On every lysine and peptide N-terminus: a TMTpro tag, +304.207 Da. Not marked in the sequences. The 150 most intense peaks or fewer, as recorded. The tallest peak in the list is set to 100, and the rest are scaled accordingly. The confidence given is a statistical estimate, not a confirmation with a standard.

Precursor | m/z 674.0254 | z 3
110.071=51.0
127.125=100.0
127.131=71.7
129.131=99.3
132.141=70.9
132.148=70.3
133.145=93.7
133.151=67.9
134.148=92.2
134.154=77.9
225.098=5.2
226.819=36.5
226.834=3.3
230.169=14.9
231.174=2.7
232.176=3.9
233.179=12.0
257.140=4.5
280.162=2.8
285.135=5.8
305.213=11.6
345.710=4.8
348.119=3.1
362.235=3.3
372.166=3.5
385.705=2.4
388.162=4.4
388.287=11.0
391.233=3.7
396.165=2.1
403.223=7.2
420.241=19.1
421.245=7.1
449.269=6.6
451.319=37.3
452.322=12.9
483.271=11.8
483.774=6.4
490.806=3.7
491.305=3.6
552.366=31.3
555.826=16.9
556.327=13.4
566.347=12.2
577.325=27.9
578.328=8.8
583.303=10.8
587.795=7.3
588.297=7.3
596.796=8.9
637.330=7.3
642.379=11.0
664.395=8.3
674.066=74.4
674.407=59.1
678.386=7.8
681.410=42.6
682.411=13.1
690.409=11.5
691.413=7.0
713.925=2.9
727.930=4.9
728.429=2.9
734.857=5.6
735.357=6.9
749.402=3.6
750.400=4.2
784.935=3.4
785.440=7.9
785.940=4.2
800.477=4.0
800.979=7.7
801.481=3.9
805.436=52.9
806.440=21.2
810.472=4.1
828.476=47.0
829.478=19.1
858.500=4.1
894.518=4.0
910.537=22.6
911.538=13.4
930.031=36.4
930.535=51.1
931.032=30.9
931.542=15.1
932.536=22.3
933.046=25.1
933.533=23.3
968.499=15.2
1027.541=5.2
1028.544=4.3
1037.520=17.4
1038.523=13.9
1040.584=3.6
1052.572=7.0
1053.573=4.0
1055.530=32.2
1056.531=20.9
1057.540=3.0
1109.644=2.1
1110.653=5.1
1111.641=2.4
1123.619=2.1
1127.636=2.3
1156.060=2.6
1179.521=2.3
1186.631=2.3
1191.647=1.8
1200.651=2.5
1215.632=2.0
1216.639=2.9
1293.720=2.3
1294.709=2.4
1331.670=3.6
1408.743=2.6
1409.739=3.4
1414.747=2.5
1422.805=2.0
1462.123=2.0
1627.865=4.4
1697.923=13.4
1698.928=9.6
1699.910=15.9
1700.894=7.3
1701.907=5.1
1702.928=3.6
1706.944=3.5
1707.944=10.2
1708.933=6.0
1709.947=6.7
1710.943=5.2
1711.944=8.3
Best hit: GSQIDYSHFETK
Assignment confidence: confident
Lower-ranked matches: nothing close
Chemical formula: C78[13C]14H140N18[15N]4O28; Calculated monoisotopic mass: 2019.0559 Da; Explained intensity: 63%; Cleavages seen: 11 of 11; Residues the ladder does not order: none
Ion assignments: 451.319 = y1+, 552.366 = y2+, 681.410 = y3+, 828.476 = y4+, 483.271 = y5++, 1052.572 = y6+, 1215.632 = y7+, 362.235 = b1+, 449.269 = b2+, 577.325 = b3+, 690.409 = b4+, 805.436 = b5+, 968.499 = b6+, 1055.530 = b7+, 596.796 = b8++, 734.857 = b10++, 810.472 = y4-H2O+, 1037.520 = b7-H2O+, 587.795 = b8-H2O++, 1027.541 = a7+, 225.098 = SH internal, 257.140 = HF-CO internal, 285.135 = HF internal, 372.166 = SHF internal, 388.162 = YSH internal, 110.071 = imm. H, 305.213 = tag ion, 127.125 = reporter ion, 127.131 = reporter ion, 129.131 = reporter ion, 132.141 = reporter ion, 132.148 = reporter ion, 133.145 = reporter ion, 133.151 = reporter ion, 134.148 = reporter ion, 134.154 = reporter ion, 452.322 = y1+ isotope, 483.774 = y5++ isotope, 578.328 = b3+ isotope, 588.297 = b8-H2O++ isotope, 682.411 = y3+ isotope, 691.413 = b4+ isotope, 735.357 = b10++ isotope, 806.440 = b5+ isotope, 829.478 = y4+ isotope, 1028.544 = a7+ isotope, 1038.523 = b7-H2O+ isotope, 1053.573 = y6+ isotope, 1056.531 = b7+ isotope, 1057.540 = b7+ 2nd isotope, 1216.639 = y7+ isotope

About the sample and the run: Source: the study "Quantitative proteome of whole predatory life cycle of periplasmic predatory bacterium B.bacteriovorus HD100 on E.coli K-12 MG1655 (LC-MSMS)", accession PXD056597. Sample organism: Bdellovibrio bacteriovorus HD100. Sample details: strain: HD100 and K-12 MG1655; material: cell pellet; genotype: wild type; medium: Ca/HEPES buffer. The enzyme used for digestion was trypsin. Source instrument: Orbitrap Fusion Lumos.